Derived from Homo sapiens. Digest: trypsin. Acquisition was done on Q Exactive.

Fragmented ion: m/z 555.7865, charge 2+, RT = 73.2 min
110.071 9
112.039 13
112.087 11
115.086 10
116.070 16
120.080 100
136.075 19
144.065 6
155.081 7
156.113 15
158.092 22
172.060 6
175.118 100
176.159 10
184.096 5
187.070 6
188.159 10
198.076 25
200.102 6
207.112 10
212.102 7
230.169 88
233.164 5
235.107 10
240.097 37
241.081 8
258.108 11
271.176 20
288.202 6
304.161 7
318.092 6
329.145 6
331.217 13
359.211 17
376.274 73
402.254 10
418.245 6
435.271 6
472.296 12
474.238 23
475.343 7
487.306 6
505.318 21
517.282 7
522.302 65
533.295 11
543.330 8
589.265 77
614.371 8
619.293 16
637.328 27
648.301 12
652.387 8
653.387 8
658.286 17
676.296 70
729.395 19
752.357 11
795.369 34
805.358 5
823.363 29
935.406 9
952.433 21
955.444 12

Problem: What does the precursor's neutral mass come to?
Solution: The m/z less the proton mass (1.00728), all multiplied by 2, is 1109.558 Da.

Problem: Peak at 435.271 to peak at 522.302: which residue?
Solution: For a gap of 87.031, the match is serine (S), with residue mass 87.032.

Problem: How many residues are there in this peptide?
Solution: Its length is 7 residues.

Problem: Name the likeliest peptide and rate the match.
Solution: (tmt)-EDDSFLR (0.99)

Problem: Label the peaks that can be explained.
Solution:
120.080: Imm-F
175.118: y1
230.169: tag ion
589.265: b3
676.296: b4
522.302: y4
795.369: a5
823.363: b5
637.328: y5
474.238: b2
158.092: y1-NH3
271.176: y2-NH3
658.286: b4-H2O
359.211: b1
331.217: a1
648.301: a4
112.087: Imm-R-NH3
752.357: y6
235.107: int SF
207.112: int SF-CO
418.245: y3-NH3
318.092: int DDS
435.271: y3
288.202: y2
805.358: b5-H2O

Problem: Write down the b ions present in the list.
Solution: b1, b2, b3, b4 and b5.

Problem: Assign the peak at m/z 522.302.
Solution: The ion at m/z 522.302 is y4, corresponding to the last 4 residues (SFLR), charge 1+.

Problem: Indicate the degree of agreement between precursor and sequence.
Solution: Theoretical m/z = 555.7851, thus error = +2.6 ppm.

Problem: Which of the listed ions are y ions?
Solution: y1, y2, y3, y4, y5 and y6.